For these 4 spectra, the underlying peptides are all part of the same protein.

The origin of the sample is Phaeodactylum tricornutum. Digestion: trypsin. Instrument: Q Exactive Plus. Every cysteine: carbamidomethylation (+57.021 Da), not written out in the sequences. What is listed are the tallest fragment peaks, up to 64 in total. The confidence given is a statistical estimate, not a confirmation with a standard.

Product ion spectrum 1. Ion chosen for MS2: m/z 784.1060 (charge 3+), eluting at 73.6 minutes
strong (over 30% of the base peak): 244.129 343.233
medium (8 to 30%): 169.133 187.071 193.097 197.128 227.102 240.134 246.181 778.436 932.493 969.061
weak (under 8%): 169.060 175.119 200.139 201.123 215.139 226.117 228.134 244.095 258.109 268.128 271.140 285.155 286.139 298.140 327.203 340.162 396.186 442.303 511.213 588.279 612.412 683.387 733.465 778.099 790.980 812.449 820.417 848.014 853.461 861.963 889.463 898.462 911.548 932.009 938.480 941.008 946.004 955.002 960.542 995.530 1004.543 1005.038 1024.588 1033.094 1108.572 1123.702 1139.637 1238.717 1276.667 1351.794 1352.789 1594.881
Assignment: EGVQDQLDKLDRELVGLVPVK (confidence 99%)
Peaks accounted for:
246.181  y2 +VK
343.233  y3 +P
442.303  y4 +V
612.412  y6 +GL
733.465  y13++
790.980  y14++ +D
911.548  y16++ +QL
969.061  y17++ +D
1033.094  y18++ +Q
187.071  b2 +EG
286.139  b3 +V
820.417  b14++
898.462  b16++ +VG
955.002  b17++ +L
1004.543  b18++ +V
960.542  y17-NH3++
1024.588  y18-NH3++
169.060  b2-H2O
268.128  b3-H2O
396.186  b4-H2O
511.213  b5-H2O
1108.572  b10-H2O
889.463  b16-H2O++
946.004  b17-H2O++
995.530  b18-H2O++
778.099  parent-H2O+++
778.436  parent-NH3+++
169.133  internal VP-CO
197.128  internal VP
200.139  internal VQ-CO
228.134  internal VQ
244.095  internal QD
244.129  internal DK
285.155  internal GVQ
1005.038  b18++ 13C

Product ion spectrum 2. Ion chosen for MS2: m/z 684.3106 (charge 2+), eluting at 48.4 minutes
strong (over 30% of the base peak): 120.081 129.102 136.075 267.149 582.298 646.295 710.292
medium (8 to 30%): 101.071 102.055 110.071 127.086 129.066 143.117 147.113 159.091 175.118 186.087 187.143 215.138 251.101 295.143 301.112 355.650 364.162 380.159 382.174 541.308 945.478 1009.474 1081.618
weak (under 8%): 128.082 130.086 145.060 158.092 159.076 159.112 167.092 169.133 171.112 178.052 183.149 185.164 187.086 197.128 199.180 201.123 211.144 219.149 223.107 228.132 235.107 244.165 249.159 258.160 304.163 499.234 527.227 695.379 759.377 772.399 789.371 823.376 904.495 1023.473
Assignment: FFSYIPGM[+15.9949]M[+15.9949]SR (confidence 98%)
Peaks accounted for:
175.118  y1 +R
710.292  y6
355.650  y6++
823.376  y7 +I
295.143  b2 +FF
382.174  b3 +S
158.092  y1-NH3
646.295  y6-CH4SO
759.377  y7-CH4SO
1009.474  y9-CH4SO
364.162  b3-H2O
527.227  b4-H2O
267.149  a2
120.081  imm. F
136.075  imm. Y

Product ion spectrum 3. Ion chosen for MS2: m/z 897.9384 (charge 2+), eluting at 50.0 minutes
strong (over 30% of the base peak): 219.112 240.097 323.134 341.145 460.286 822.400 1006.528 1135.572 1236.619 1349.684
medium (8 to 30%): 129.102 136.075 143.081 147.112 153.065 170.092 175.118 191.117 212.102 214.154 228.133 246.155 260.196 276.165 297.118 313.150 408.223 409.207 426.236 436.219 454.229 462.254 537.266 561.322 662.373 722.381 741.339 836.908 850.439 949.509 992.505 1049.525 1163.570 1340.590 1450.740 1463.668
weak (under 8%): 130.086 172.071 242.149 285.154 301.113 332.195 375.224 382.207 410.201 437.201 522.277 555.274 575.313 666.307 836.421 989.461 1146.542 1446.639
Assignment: FAINGENGGICTVSDLK (confidence 99%)
Peaks accounted for:
147.112  y1 +K
260.196  y2 +L
375.224  y3 +D
462.254  y4 +S
561.322  y5 +V
662.373  y6 +T
822.400  y7 +C
992.505  y9 +GI
1049.525  y10 +G
1163.570  y11 +N
1463.668  y14 +NGE
219.112  b2 +FA
332.195  b3 +I
129.102  y1-H2O
130.086  y1-NH3
1146.542  y11-NH3
1446.639  y14-NH3
191.117  a2
228.133  internal GGI
285.154  internal ING
301.113  internal NGE

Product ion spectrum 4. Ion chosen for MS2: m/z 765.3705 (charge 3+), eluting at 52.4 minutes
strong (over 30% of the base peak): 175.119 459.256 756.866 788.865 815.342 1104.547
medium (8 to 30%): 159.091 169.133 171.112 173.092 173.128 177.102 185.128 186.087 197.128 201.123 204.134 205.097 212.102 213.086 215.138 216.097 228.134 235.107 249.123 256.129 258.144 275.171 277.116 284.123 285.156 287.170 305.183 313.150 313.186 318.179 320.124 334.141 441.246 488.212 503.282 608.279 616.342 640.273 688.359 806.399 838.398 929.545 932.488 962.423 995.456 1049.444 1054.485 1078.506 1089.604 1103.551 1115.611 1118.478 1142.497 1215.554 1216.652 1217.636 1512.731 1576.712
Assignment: LGFETAVPSLHM[+15.9949]CFTGAPGTGK (confidence 99%)
Peaks accounted for:
204.134  y2 +GK
305.183  y3 +T
459.256  y5 +PG
688.359  y8 +TGA
995.456  y10 +CF
1142.497  y11 +M[+15.9949]
640.273  y12++ +H
1576.712  y15 +PSL
788.865  y15++
838.398  y16++ +V
171.112  b2 +LG
318.179  b3 +F
287.170  y3-H2O
173.092  y4-NH3++
441.246  y5-H2O
285.156  y7-H2O++
1215.554  y12-CH4SO
608.279  y12-CH4SO++
1512.731  y15-CH4SO
756.866  y15-CH4SO++
806.399  y16-CH4SO++
216.097  internal GTG
256.129  internal PGT
313.150  internal PGTG
334.141  internal GFE

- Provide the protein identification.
  AAA+ ATPase domain-containing protein (PHATRDRAFT_42728, B7FPB9).

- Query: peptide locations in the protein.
  EGVQDQLDKLDRELVGLVPVK (214-234), LGFETAVPSLHMCFTGAPGTGK (253-274), FFSYIPGMMSR (378-388), FAINGENGGICTVSDLK (464-480).

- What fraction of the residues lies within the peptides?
  They cover 14% of the protein, 71 of its 505 residues.